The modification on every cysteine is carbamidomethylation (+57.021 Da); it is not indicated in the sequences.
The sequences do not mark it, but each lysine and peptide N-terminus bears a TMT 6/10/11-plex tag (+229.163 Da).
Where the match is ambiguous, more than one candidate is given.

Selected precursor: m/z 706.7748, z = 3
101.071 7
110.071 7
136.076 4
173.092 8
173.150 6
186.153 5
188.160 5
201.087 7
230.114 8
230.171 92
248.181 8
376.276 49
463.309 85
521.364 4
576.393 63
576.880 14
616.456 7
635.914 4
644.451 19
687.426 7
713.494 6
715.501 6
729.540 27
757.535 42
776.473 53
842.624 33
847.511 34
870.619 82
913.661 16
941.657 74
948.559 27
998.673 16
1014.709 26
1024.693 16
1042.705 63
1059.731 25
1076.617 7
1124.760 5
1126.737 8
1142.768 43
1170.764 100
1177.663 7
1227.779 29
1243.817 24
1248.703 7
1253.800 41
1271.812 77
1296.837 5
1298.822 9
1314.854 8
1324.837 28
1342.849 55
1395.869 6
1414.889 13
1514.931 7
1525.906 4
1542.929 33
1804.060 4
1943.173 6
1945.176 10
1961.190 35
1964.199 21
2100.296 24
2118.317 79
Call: GKLLATQTAAELSK (99%)
Modifications: only the fixed ones | Calculated mass: 2117.3028 Da | Precursor error: -0.1 ppm | Explained intensity: 84% | Backbone bonds with an ion: 11 of 13 | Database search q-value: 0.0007 | Protein: Isoform 2 of NADH dehydrogenase [ubiquinone] flavoprotein 3, mitochondrial (NDUFV3, P56181-2) | Position in protein: 65-78 | Taxon: Homo sapiens | Precursor neutral mass: 2117.303 Da | Order taken from the database: G1-K2, A10-E11
Peak identities:
* 101.071 = imm. Q
* 173.092 = AT internal
* 201.087 = AE internal
* 230.114 = TQ internal
* 230.171 = cleaved tag
* 376.276 = y1
* 463.309 = y2
* 576.393 = y3
* 576.880 = b7-H2O 2+
* 616.456 = a2
* 644.451 = b2
* 687.426 = y4-H2O
* 729.540 = a3
* 757.535 = b3
* 776.473 = y5
* 842.624 = a4
* 847.511 = y6
* 870.619 = b4
* 913.661 = a5
* 941.657 = b5
* 948.559 = y7
* 1014.709 = a6
* 1024.693 = b6-H2O
* 1042.705 = b6
* 1076.617 = y8
* 1142.768 = a7
* 1170.764 = b7
* 1177.663 = y9
* 1243.817 = a8
* 1248.703 = y10
* 1253.800 = b8-H2O
* 1271.812 = b8
* 1314.854 = a9
* 1324.837 = b9-H2O
* 1342.849 = b9
* 1395.869 = b10-H2O
* 1514.931 = a11
* 1525.906 = b11-NH3
* 1542.929 = b11
* 2118.317 = prec

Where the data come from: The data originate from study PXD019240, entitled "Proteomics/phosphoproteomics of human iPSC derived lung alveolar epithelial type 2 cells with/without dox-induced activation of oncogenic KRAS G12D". The sample comes from Homo sapiens. Conditions of this sample: strain: iPSC line with NKX2-1 GFP and SFTPC tdTomato reporters; material: iPSC-derived alveolar epithelial type 2 cells; genotype: doxycycline-inducible KRAS G12D in AAVS1; extract: whole proteome; tmt mix: doxycycline vs vehicle. Cleavage enzyme: trypsin. Recorded on Q Exactive HF-X. The software merged each recognised isotope cluster into one peak at charge 1.